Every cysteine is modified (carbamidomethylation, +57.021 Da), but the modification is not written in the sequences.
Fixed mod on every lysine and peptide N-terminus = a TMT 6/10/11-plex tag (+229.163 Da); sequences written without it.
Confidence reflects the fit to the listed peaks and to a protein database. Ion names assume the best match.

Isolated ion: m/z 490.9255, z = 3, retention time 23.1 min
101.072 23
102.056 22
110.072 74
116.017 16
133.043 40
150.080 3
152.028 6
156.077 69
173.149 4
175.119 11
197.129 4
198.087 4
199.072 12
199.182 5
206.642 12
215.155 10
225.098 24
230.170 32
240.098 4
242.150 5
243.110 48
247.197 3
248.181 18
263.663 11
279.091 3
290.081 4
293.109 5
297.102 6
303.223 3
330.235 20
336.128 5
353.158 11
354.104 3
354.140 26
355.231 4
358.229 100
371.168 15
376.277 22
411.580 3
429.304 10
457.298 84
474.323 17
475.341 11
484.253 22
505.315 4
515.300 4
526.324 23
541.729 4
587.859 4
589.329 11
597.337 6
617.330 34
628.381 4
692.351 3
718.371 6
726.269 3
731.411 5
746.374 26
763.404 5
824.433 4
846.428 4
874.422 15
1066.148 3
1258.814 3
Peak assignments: 156.077 is y1 | 243.110 is y2 | 371.168 is y3 | 484.253 is y4 | 597.337 is y5 | 358.229 is b1 | 457.298 is b2 | 617.330 is b3 | 746.374 is b4 | 225.098 is y2-H2O | 353.158 is y3-H2O | 354.140 is y3-NH3 | 330.235 is a1 | 429.304 is a2 | 589.329 is a3 | 242.150 is internal QL | 290.081 is internal CE | 101.072 is imm(Q) | 102.056 is imm(E) | 110.072 is imm(H) | 133.043 is imm(C(cam)) | 230.170 is whole tag
Best match: QVCEQLIQSH [very high]
Mods: only the fixed ones | Chemical formula: C59[13C]4H104N17[15N]O20S | Mass error: +3.2 ppm | Share of listed intensity explained: 70% | Bonds covered: 9 of 9 | Source protein: Collagen alpha-1(XIV) chain (COL14A1, Q05707) | Location: 1622-1631 | Protein's organism: Homo sapiens | Observed mass: 1469.755 Da | Cleavage: one end was not made by the enzyme | Residues the ladder does not order: none

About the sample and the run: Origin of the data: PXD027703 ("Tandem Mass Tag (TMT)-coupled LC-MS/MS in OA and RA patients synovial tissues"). Species of origin: Homo sapiens. The sample: run type: fraction series; material: synovial tissue; mixed groups: rheumatoid arthritis pools and osteoarthritis pools; extract: high pH reversed-phase peptide fraction. Proteolysis: trypsin. Measured on Q Exactive (HCD).